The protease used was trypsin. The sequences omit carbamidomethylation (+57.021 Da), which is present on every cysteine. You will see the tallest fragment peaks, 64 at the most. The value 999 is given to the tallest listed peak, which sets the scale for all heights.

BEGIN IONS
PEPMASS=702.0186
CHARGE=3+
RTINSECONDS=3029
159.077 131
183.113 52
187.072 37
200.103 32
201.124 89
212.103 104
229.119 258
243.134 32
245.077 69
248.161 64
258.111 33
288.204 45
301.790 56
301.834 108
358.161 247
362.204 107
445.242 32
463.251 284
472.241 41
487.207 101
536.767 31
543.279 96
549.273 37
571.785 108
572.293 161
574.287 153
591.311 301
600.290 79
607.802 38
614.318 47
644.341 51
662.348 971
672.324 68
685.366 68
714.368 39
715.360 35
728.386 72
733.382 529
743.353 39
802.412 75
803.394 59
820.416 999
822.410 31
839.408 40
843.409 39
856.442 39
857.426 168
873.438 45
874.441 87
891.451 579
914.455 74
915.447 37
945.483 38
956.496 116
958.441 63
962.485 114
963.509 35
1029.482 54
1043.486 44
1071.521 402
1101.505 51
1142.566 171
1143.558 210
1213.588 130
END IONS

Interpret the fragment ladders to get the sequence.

Taking the precursor at m/z 702.0186 with its charge of 3+, we get a neutral mass of 2103.034 Da.

y series, reading in from the C-terminus, initial value water plus a proton (19.018):
y2 248.161: +229.143 = a gap that fits K + T (order open)
y3 362.204: +114.043 = N
y4 463.251: +101.047 = T
y5 591.311: +128.060 = Q
y6 662.348: +71.037 = A
y7 733.382: +71.034 = A
y8 820.416: +87.034 = S
y9 891.451: +71.035 = A
y10 962.485: +71.034 = A
Remaining mass between the last y ion and MH+: 1141.56 = unidentified residues

Reading the b ions from the N-terminus, with a proton (1.007) as the start:
b2 229.119: +228.112 = a gap that fits D + L/I, or E + V, or M + P (order open)
b3 358.161: +129.042 = E
b5 600.290: +242.129 = a gap that fits E + L/I, or K + N (order open)
b6 728.386: +128.096 = K
b7 857.426: +129.040 = E
b8 956.496: +99.070 = V
b9 1071.521: +115.025 = D
b10 1142.566: +71.045 = A
b11 1213.588: +71.022 = A

Reading, N- to C-terminus: (228.112 Da)E(242.129 Da)KEVDAAASAAQTN(229.143 Da) (unresolved stretches are given as masses).

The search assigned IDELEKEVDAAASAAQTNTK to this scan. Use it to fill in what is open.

- ID: calculated 228.111, observed 228.112
- LE: calculated 242.127, observed 242.129
- TK: calculated 229.143, observed 229.143
The whole peptide comes to 2103.033 Da, against 2103.034 measured.

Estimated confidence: 99%
What each peak is:
* 159.077 = internal AS
* 187.072 = internal DA
* 200.103 = internal AQ
* 201.124 = a2
* 229.119 = b2
* 243.134 = internal EL
* 245.077 = internal DE
* 248.161 = y2
* 358.161 = b3
* 362.204 = y3
* 445.242 = y4-H2O
* 463.251 = y4
* 472.241 = internal KEVD
* 487.207 = internal DELE
* 571.785 = b10++
* 572.293 = a5
* 574.287 = y5-NH3
* 591.311 = y5
* 600.290 = b5
* 644.341 = y6-H2O
* 662.348 = y6
* 728.386 = b6
* 733.382 = y7
* 802.412 = y8-H2O
* 803.394 = y8-NH3
* 820.416 = y8
* 839.408 = b7-H2O
* 857.426 = b7
* 873.438 = y9-H2O
* 891.451 = y9
* 956.496 = b8
* 962.485 = y10
* 1071.521 = b9
* 1142.566 = b10
* 1213.588 = b11